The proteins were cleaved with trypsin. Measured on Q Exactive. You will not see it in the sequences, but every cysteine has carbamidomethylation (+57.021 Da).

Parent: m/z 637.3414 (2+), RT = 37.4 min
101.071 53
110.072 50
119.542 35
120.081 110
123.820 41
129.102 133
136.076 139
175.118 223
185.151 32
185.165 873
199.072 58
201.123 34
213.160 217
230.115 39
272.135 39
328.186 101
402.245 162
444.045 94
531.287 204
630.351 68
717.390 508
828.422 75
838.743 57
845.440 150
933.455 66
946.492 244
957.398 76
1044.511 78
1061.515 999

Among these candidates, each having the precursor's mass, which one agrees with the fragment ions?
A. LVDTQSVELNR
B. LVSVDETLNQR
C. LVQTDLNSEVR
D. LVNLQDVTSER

Candidate A. b and y ion matches: 10 for A, 3 for B, 5 for C and 3 for D.

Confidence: very strong, 99%
Identified fragments: 101.07 immonium Q | 175.12 y1 | 185.17 a2 | 213.16 b2 | 230.12 TQ internal | 272.14 y2-NH3 | 328.19 b3 | 402.25 y3 | 531.29 y4 | 630.35 y5 | 717.39 y6 | 828.42 y7-NH3 | 845.44 y7 | 946.49 y8 | 1061.52 y9